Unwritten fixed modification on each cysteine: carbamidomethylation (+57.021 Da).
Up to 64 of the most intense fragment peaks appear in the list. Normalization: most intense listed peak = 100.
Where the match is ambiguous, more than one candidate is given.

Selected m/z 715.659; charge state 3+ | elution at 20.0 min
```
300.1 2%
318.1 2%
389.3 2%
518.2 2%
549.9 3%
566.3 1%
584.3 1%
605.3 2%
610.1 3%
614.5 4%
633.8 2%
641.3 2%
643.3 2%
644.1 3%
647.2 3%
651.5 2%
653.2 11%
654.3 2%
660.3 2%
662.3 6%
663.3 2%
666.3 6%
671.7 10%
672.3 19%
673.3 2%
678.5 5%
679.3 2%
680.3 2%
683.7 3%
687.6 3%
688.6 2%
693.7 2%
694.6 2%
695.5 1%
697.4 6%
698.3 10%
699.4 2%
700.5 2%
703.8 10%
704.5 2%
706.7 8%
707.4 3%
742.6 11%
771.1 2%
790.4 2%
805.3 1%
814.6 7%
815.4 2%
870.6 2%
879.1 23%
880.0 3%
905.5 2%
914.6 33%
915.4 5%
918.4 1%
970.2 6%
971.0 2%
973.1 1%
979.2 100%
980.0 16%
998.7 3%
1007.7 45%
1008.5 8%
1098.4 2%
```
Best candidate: LSTQHEESADEQKGSEAEGL [99%]
Mods: none; Formula: C86H137N25O39; Monoisotopic mass: 2143.9505 Da; Bond coverage: 10 of 19; Observed mass: 2143.955 Da; Residues the ladder does not order: L1-D10
Fragment annotation: y4 389.3; y5 518.2; b10 2+ 549.9; b11 2+ 614.5; b18 3+ 653.2; y7 662.3; y7 isotope 663.3; b19 3+ or y19-H2O 3+ 672.3; b13 2+ 742.6; b14 2+ 771.1; y8 790.4; b15 2+ 814.6; b16 2+ 879.1; b17 2+ 914.6; b18 2+ 979.2; b19 2+ 1007.7

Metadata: Synthetic tryptic peptides representing human proteins were made in pools of about 1,000 peptides and measured by LC-MS/MS. Runs differ by peptide pool and by fragmentation method (HCD, CID, ETD, EThCD), to build a spectral library for deep-learning spectrum prediction. Recorded for this sample: run type: standard; material: synthetic tryptic peptide pool. Setup: Orbitrap Fusion ETD, CID. Fragments were measured at unit resolution, so match them within 0.5 m/z. Source: synthetic peptides.